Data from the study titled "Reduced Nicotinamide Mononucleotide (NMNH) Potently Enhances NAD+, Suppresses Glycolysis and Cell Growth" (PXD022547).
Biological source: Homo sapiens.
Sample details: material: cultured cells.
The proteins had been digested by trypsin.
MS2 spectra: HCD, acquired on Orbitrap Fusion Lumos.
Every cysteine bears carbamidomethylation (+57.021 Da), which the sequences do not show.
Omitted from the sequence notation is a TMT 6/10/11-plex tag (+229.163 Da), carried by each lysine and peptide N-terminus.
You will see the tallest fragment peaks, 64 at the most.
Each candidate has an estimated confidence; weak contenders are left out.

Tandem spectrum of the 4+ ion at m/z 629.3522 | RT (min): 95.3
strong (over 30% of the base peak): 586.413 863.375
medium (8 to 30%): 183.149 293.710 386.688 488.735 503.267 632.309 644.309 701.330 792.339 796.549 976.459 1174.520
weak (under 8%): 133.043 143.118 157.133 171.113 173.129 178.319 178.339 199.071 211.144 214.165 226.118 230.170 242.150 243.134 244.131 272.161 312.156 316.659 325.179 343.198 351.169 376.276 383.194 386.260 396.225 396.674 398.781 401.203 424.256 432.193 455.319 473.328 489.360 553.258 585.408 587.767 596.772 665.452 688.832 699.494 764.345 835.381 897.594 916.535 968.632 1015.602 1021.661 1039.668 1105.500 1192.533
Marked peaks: 489.36: y2, 586.41: y3, 293.71: y3^2+, 699.49: y4, 796.55: y5, 398.78: y5^2+, 897.59: y6, 968.63: y7, 1039.67: y8, 503.27: b3, 632.31: b4, 792.34: b5, 863.38: b6, 976.46: b7, 1105.50: b8, 1192.53: b9, 1021.66: y8-18, 1174.52: b9-18, 764.35: a5, 835.38: a6, 143.12: int(AV-28), 171.11: int(AV), 183.15: int(PI-28), 211.14: int(PI), 226.12: int(AAT-18), 242.15: int(AVA), 243.13: int(IE), 244.13: int(AAT), 272.16: int(SIA), 343.20: int(VAAT), 401.20: int(AIES), 455.32: int(PK), 665.45: int(PIPK), 133.04: imm C(cam), 230.17: whole tag
Best candidate: GTDECAIESIAVAATPIPKL
Confidence: 99%
Modifications: only the fixed ones
Precursor error: -0.8 ppm
Bonds covered: 14 of 19
Measured neutral mass: 2513.380 Da